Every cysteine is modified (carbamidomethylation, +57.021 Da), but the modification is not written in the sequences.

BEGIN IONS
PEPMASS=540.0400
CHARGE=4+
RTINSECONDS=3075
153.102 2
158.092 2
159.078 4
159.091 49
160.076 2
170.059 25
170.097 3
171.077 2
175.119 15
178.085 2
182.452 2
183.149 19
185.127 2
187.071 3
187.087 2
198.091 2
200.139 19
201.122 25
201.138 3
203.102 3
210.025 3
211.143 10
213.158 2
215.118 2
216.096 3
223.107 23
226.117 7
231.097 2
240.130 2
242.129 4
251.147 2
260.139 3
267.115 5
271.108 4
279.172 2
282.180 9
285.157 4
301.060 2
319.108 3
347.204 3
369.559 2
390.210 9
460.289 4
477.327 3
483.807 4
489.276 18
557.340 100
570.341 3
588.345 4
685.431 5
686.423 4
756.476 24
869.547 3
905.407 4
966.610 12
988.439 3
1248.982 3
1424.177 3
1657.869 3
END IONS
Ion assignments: 175.119: y1 +R; 347.204: y3 +AT; 460.289: y4 +L; 557.340: y5 +P; 279.172: y5²⁺; 685.431: y6 +K; 756.476: y7 +A; 869.547: y8 +I; 966.610: y9 +P; 483.807: y9²⁺; 158.092: y1-NH3; 260.139: a2; 159.078: TG internal; 183.149: PI-CO internal; 185.127: IA internal; 187.071: GE internal; 200.139: AK internal; 203.102: ET-CO internal; 211.143: PI internal; 216.096: TN internal; 231.097: ET internal; 282.180: API internal; 159.091: immonium W
Call: WTGETNDKSTAPIAKPLATR
Est. probability: 90%
Calculated mass: 2156.1226 Da
Share of listed intensity explained: 61%
Order taken from the database: W1-A11, A18-T19

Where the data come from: The sample was obtained from Homo sapiens. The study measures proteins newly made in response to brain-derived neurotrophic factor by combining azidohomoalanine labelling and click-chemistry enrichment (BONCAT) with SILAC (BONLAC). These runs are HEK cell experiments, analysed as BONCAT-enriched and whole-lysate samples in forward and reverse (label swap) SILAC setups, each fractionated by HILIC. The sample: material: cultured cells; fraction: HILIC fraction 13. enzyme=trypsin. Fragmentation method: HCD.